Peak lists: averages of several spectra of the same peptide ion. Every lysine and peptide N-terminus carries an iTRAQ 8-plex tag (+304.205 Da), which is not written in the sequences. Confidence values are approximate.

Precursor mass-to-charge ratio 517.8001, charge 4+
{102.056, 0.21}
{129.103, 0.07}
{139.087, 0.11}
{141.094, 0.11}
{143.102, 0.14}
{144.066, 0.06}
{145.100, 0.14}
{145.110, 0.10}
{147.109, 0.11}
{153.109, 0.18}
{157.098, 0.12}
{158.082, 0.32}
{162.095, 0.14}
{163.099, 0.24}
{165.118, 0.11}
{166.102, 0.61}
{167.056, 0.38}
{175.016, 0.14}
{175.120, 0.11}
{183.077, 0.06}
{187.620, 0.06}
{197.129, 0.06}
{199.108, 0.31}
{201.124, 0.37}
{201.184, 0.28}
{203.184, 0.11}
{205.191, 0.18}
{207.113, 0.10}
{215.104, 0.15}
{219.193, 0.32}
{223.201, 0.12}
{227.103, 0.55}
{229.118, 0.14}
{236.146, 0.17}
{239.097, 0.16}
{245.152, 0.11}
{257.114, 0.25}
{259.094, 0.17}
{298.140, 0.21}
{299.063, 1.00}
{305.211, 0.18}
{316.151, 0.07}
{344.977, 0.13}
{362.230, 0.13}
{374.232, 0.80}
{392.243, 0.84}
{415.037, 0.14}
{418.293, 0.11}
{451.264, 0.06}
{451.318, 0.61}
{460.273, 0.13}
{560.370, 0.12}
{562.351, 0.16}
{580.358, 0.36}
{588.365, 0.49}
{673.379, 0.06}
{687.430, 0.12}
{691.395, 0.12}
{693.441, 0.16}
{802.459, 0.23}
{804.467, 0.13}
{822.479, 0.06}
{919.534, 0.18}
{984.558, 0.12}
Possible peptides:
1. SPVVDISFPEIEK	99%
PTMs: only the fixed ones
Theoretical neutral mass: 2067.1713 Da
Intensity explained: 32%
Backbone bonds with an ion: 9 of 12
From protein: tRNA-2-methylthio-N(6)-dimethylallyladenosine synthase (miaB, P0AEI1)
Residues: 123-135
Peak identities:
  102.056 imm E
  298.140 DIS-18 internal
  305.211 tag ion
  316.151 DIS internal
  392.243 b1
  451.264 y5-18^2+
  451.318 y1
  460.273 y5^2+
  560.370 a3
  562.351 y2-18
  580.358 y2
  588.365 b3
  687.430 b4
  693.441 y3
  802.459 b5
  804.467 y4-18
  822.479 y4
  919.534 y5
  984.558 b7-18

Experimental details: The sample analysed here came from Escherichia coli. Note that fragmentation was by HCD.